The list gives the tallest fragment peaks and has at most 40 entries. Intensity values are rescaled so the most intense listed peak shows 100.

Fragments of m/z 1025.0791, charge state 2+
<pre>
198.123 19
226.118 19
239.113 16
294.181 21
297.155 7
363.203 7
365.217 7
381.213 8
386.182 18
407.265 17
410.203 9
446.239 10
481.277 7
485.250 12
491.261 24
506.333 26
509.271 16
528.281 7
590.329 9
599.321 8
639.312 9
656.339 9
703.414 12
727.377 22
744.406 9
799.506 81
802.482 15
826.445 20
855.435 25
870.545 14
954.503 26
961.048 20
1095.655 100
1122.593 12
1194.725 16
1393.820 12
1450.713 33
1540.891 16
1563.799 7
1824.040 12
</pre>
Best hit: (cam)-APPSVFAQVPQAPPVLVFK
Estimated confidence: 0.85
PTMs: carbamidomethylation on the N-terminus
Explained intensity: 77%
Backbone bonds with an ion: 12 of 18
Observed mass: 2048.144 Da
Residues whose order the peaks leave open: P3-S4, P10-Q11, P13-V15, L16-V17, F18-K19
Peak assignments:
294.181,y2
506.333,y4
799.506,y7
870.545,y8
1095.655,y10
1194.725,y11
1393.820,y13
1540.891,y14
1824.040,y17
961.048,y18^2+
226.118,b2
410.203,b4
509.271,b5
656.339,b6
727.377,b7
855.435,b8
954.503,b9
491.261,b5-H2O
198.123,a2
481.277,a5
297.155,internal PQA
365.217,internal APPV
381.213,internal PPSV
407.265,internal PPVL
446.239,internal VFAQ
528.281,internal PPSVF
590.329,internal PQAPPV
599.321,internal PPSVFA

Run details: The sample derives from Mus musculus. Proteins were cut into peptides with trypsin. For these measurements the instrument was Q Exactive Plus and fragmentation was done by HCD.